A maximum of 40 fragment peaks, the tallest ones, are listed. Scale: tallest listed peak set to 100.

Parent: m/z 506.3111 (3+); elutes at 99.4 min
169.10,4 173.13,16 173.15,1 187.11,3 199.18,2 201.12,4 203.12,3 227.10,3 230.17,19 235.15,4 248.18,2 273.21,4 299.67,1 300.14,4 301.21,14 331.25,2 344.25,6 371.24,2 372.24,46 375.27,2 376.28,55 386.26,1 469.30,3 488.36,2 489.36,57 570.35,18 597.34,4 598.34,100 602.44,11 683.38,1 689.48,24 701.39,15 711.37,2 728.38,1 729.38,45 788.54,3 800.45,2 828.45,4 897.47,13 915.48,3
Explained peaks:
- 376.28: y1
- 489.36: y2
- 602.44: y3
- 689.48: y4
- 788.54: y5
- 301.21: b1
- 372.24: b2
- 469.30: b3
- 598.34: b4
- 729.38: b5
- 828.45: b6
- 915.48: b7
- 386.26: y5-NH3++
- 711.37: b5-H2O
- 897.47: b7-H2O
- 273.21: a1
- 344.25: a2
- 570.35: a4
- 701.39: a5
- 800.45: a6
- 169.10: int(AP)
- 173.13: int(SL-CO)
- 187.11: int(VS)
- 201.12: int(SL)
- 227.10: int(PE)
- 230.17: tag ion
Sequences that fit: {"(+229.16)-AAPEMVSLLK(+229.16)": "high"}
Precursor error: +0.9 ppm; Intensity explained: 94%; Cleavages seen: 9 of 9; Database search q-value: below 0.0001; From protein: Glutaryl-CoA dehydrogenase, mitochondrial (GCDH, Q92947); Protein positions: 362-371; Measured neutral mass: 1515.911 Da

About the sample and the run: The origin of the sample is Homo sapiens. Sample conditions: strain: HUDEP2; material: cells; mixed conditions: wild type and HBB knockout. Enzymatic digestion was performed using trypsin. Mass spectrometer: LTQ Orbitrap. Fragmentation method: HCD.